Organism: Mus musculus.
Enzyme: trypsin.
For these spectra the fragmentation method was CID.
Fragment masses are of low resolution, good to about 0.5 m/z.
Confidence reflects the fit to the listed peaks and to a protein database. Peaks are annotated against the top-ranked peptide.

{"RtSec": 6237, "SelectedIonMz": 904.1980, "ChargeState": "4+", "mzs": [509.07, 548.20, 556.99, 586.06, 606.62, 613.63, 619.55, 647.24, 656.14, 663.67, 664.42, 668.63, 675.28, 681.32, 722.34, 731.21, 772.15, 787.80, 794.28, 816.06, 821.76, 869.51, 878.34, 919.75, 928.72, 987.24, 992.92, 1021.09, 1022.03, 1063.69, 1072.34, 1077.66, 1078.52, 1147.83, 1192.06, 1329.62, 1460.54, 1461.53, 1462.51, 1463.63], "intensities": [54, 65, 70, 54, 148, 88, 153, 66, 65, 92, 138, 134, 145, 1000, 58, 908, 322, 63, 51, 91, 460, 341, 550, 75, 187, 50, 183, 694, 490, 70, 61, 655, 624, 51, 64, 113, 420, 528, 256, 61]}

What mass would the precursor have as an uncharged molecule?
With 1.00728 as the proton mass, (m/z − 1.00728) × 4 = 3612.763 Da.

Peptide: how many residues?
Number of residues: 30.

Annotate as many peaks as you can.
647.24: y5; 794.28: y6; 1072.34: y8; 1460.54: y11; 731.21: y11++; 816.06: y13++; 987.24: y16++; 668.63: b4; 556.99: b9++; 606.62: b10++; 663.67: b11++; 772.15: b13++; 821.76: b14++; 878.34: b15++; 928.72: b16++; 992.92: b17++; 1021.09: b18++; 1077.66: b19++; 1329.62: b23++; 722.34: b5-NH3

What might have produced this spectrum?
(+229.16)-RGPQAGGC(+57.02)VVDSEVLTQGIPYQDYFYTAHR
Certainty: 99%
Lower-ranked matches: n/a

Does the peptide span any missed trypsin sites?
The missed-cleavage count is 1, with no cut after R1.

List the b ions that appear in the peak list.
b4, b9, b10, b11, b13, b14, b15, b16, b17, b18, b19 and b23.

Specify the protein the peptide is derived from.
Protein Aster-A (Gramd1a, Q8VEF1), residues 451 to 480.

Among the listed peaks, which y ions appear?
y5, y6, y8, y11, y13 and y16.